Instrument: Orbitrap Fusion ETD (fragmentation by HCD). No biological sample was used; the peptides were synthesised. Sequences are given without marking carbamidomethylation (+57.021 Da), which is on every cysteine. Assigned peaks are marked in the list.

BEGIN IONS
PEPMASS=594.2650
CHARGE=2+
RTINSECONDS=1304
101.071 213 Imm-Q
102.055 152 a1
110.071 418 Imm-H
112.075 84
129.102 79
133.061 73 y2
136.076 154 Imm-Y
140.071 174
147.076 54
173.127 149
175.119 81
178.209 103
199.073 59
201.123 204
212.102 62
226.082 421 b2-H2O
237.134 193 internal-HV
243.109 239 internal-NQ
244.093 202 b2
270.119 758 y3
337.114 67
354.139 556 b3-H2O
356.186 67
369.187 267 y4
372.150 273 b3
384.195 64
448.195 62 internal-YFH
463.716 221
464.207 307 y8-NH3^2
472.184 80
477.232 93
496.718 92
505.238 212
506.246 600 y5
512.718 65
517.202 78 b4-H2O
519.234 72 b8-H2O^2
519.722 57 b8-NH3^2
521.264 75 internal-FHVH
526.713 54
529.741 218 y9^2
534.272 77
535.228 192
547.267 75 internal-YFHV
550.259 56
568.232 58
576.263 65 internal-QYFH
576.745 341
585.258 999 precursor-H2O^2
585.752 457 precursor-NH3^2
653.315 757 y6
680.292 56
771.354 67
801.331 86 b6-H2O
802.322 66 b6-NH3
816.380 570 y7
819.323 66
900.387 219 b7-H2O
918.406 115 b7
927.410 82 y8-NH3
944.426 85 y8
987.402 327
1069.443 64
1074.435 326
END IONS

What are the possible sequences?
ENQYFHVHGG
Probability: 99%
Runners-up: n/a

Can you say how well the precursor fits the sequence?
The theoretical m/z is 594.2651, which gives an error of -0.1 ppm.